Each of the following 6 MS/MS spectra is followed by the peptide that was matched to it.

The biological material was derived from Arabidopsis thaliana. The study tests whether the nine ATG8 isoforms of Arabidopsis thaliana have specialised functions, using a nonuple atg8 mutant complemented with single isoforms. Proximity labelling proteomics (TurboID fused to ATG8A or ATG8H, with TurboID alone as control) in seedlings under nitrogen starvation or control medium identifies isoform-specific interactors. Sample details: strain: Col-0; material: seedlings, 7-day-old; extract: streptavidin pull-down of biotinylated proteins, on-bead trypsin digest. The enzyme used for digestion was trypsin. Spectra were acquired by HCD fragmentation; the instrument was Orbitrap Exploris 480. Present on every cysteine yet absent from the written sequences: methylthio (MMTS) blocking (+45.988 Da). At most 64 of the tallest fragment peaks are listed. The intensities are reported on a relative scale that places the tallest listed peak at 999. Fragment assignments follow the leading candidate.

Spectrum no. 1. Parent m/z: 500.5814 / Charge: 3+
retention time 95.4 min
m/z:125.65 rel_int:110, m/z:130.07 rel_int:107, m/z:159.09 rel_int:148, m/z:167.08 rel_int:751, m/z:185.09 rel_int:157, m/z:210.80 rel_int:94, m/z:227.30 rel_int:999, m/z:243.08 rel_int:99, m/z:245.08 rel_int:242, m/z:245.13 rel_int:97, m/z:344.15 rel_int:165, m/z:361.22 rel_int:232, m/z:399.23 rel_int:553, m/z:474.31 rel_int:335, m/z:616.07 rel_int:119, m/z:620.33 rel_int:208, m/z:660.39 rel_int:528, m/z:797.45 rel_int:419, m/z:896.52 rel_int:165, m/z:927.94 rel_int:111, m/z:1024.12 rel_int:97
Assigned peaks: 361.22 y3, 474.31 y4, 660.39 y5, 797.45 y6, 399.23 y6(2+), 896.52 y7, 620.33 y10(2+), 245.13 y2-NH3, 243.08 b2-H2O, 245.08 int DE, 344.15 int DEV, 159.09 imm W
Leading candidate: EMDEVVHWLVSR, probability 99%
Modified residues: none | Backbone bonds with an ion: 6 of 11

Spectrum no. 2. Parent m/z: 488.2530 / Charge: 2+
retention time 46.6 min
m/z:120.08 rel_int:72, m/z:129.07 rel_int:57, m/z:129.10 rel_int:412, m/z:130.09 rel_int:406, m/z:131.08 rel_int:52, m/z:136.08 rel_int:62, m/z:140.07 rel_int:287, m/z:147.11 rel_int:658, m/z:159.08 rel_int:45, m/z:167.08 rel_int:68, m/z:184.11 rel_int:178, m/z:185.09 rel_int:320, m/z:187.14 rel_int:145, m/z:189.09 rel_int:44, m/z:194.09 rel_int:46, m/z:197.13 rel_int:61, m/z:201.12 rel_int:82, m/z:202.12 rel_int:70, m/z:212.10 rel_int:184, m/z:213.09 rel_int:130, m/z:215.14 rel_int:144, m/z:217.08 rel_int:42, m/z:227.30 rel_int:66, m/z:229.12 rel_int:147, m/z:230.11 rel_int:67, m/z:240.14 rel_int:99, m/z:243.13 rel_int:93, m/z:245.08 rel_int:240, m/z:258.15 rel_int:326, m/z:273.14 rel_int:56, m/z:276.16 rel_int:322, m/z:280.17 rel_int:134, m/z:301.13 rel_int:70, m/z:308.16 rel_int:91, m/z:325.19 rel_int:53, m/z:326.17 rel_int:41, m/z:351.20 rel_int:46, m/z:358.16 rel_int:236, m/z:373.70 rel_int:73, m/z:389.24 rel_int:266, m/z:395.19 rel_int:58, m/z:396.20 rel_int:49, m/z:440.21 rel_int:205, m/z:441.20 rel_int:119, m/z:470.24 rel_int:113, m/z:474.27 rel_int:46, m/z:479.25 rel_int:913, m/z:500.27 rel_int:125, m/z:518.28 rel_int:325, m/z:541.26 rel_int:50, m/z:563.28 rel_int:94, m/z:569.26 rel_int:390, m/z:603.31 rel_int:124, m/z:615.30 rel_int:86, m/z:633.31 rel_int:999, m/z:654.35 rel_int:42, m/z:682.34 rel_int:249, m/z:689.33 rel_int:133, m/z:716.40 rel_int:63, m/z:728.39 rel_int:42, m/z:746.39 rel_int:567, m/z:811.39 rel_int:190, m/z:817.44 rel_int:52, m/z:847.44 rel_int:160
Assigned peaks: 147.11 y1, 276.16 y2, 389.24 y3, 518.28 y4, 633.31 y5, 746.39 y6, 373.70 y6(2+), 847.44 y7, 230.11 b2, 129.10 y1-H2O, 130.09 y1-NH3, 258.15 y2-H2O, 500.27 y4-H2O, 615.30 y5-H2O, 728.39 y6-H2O, 212.10 b2-H2O, 213.09 b2-NH3, 325.19 b3-H2O, 326.17 b3-NH3, 440.21 b4-H2O, 441.20 b4-NH3, 569.26 b5-H2O, 682.34 b6-H2O, 811.39 b7-H2O, 202.12 a2, 479.25 prec-H2O(2+), 187.14 int TL-CO, 197.13 int TL-H2O, 201.12 int LD-CO, 215.14 int TL, 217.08 int DE-CO, 229.12 int LD, 243.13 int EL, 245.08 int DE, 358.16 int LDE
Leading candidate: QTLDELEK, probability 99%
Modified residues: none | Backbone bonds with an ion: 7 of 7

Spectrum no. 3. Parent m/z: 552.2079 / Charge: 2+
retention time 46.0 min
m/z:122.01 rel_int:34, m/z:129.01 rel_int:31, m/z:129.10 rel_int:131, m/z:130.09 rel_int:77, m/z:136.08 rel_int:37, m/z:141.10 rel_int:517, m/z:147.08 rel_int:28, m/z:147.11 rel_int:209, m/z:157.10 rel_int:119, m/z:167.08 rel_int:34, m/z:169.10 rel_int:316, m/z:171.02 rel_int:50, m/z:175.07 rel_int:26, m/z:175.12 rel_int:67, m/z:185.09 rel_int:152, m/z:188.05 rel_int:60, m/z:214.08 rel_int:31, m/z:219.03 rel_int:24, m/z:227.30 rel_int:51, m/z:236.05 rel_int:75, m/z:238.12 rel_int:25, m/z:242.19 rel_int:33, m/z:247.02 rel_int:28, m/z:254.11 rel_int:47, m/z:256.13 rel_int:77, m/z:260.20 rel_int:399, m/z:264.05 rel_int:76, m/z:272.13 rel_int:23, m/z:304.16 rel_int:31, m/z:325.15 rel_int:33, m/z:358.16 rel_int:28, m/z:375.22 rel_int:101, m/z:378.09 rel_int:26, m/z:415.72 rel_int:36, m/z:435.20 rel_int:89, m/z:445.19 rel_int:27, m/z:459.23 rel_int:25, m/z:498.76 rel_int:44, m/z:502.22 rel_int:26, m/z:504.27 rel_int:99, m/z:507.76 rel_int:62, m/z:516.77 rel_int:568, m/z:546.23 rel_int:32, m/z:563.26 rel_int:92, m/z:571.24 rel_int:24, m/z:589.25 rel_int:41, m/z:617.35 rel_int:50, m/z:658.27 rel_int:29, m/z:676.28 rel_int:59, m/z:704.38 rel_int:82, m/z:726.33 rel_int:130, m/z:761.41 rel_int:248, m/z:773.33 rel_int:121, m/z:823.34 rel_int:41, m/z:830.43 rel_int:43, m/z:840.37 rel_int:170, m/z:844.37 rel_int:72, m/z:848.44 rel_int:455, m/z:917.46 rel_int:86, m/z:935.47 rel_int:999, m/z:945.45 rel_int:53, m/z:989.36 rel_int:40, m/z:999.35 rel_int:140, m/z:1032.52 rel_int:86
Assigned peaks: 175.12 y1, 304.16 y2, 435.20 y3, 563.26 y4, 726.33 y5, 840.37 y6, 989.36 y7, 264.05 b2, 378.09 b3, 546.23 y4-NH3, 823.34 y6-NH3, 247.02 b2-NH3, 236.05 a2, 136.08 imm Y
Leading candidate: NCNYQMER, probability 90%
Modified residues: only the fixed ones | Backbone bonds with an ion: 7 of 7

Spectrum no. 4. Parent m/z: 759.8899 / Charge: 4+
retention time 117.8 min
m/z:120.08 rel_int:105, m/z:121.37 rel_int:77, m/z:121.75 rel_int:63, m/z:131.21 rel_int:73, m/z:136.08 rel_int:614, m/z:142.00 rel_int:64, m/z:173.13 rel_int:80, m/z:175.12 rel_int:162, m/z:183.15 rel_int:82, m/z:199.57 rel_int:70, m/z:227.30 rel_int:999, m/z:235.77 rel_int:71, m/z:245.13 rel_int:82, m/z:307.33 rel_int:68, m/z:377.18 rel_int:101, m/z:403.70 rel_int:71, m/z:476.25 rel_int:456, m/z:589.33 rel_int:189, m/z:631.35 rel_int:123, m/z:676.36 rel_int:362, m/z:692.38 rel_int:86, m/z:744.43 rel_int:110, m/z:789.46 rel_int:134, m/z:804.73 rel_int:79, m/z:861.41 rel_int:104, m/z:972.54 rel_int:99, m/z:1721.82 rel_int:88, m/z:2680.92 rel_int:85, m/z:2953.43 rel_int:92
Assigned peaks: 175.12 y1, 377.18 y3, 476.25 y4, 589.33 y5, 676.36 y6, 789.46 y7, 1721.82 y14, 861.41 y14(2+), 631.35 b6, 744.43 b7, 972.54 b9, 245.13 int PF, 120.08 imm F, 136.08 imm Y
Leading candidate: APITTFIVEPFVPHDQEYYLSIVSDR, probability 90%
Modified residues: none | Backbone bonds with an ion: 10 of 25

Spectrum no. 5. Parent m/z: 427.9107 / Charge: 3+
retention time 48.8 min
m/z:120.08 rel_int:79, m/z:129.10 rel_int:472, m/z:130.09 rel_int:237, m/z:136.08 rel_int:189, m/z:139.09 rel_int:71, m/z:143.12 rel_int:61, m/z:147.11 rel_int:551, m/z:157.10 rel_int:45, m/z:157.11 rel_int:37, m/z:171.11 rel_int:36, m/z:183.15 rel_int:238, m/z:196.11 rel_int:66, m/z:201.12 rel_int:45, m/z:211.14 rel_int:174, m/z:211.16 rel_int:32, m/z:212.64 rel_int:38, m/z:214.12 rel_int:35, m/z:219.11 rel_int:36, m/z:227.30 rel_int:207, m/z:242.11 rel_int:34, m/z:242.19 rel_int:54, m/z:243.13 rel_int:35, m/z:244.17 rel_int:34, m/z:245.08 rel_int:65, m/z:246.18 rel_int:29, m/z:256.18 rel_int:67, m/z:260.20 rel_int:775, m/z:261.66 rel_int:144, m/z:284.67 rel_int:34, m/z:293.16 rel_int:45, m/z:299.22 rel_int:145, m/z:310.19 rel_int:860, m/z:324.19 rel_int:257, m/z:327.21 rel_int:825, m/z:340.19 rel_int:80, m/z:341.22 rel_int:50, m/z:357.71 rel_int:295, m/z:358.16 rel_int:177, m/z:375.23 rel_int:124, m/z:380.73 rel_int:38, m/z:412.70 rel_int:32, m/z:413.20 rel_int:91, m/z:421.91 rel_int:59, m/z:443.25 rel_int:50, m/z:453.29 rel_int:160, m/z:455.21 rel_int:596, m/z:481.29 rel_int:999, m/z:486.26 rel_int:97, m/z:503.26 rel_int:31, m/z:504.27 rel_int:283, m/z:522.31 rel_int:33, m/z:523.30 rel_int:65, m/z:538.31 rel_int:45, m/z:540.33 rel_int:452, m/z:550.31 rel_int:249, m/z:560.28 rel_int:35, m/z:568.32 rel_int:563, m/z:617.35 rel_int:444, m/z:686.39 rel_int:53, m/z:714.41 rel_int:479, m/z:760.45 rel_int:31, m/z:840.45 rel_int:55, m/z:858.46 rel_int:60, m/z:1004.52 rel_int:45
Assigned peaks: 147.11 y1, 260.20 y2, 375.23 y3, 504.27 y4, 617.35 y5, 714.41 y6, 357.71 y6(2+), 858.46 y8, 256.18 b2, 327.21 b3, 212.64 b4(2+), 481.29 b5, 568.32 b6, 284.67 b6(2+), 129.10 y1-H2O, 130.09 y1-NH3, 242.19 y2-H2O, 486.26 y4-H2O, 840.45 y8-H2O, 120.08 b2-NH3(2+), 310.19 b3-NH3, 550.31 b6-H2O, 324.19 b7-H2O(2+), 760.45 b8-H2O, 380.73 b8-H2O(2+), 1004.52 b10-H2O, 299.22 a3, 453.29 a5, 540.33 a6, 421.91 prec-H2O(3+), 143.12 int VA-CO, 171.11 int VA, 183.15 int PL-CO, 211.14 int PL, 242.11 int PGS, 243.13 int LE, 245.08 int ED, 340.19 int PLE, 358.16 int LED, 455.21 int PLED
Leading candidate: RVAPGSPLEDIK, probability 99%
Modified residues: none | Backbone bonds with an ion: 10 of 11

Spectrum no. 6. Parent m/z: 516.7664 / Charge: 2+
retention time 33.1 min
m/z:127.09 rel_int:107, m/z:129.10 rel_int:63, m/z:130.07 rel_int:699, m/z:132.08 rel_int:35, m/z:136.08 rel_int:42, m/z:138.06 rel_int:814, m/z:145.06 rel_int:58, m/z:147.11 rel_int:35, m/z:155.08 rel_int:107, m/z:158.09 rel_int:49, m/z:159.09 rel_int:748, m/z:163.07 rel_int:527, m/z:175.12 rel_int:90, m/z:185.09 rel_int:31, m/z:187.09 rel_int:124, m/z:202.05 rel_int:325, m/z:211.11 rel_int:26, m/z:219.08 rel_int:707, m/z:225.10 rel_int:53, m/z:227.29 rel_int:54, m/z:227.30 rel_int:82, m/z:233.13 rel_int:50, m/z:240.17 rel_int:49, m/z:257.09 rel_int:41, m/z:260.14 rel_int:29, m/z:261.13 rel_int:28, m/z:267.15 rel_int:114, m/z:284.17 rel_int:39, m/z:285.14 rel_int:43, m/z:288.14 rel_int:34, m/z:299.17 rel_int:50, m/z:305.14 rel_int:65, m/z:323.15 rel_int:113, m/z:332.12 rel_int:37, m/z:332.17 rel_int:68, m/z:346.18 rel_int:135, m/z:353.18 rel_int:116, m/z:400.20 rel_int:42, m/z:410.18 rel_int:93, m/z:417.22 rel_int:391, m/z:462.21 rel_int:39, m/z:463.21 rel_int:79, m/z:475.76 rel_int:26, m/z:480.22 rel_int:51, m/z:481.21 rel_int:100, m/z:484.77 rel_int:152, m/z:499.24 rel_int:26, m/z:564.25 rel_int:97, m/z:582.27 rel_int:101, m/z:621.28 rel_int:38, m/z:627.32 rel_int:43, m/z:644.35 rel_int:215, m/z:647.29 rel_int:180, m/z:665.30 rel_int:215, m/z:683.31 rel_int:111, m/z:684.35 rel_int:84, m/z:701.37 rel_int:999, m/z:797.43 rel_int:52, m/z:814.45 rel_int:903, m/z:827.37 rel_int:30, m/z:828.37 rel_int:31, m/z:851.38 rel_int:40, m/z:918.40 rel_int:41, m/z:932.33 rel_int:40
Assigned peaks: 175.12 y1, 346.18 y4, 417.22 y5, 644.35 y7, 701.37 y8, 814.45 y9, 219.08 b2, 332.17 b3, 158.09 y1-NH3, 400.20 y5-NH3, 627.32 y7-NH3, 684.35 y8-NH3, 797.43 y9-NH3, 155.08 b2-CH4SO, 499.24 b5-H2O, 484.77 prec-CH4SO(2+), 299.17 int IGQ
Leading candidate: AM(ox)IGQVAGGGR, probability 99%
Modified residues: oxidation on M2 | Backbone bonds with an ion: 6 of 10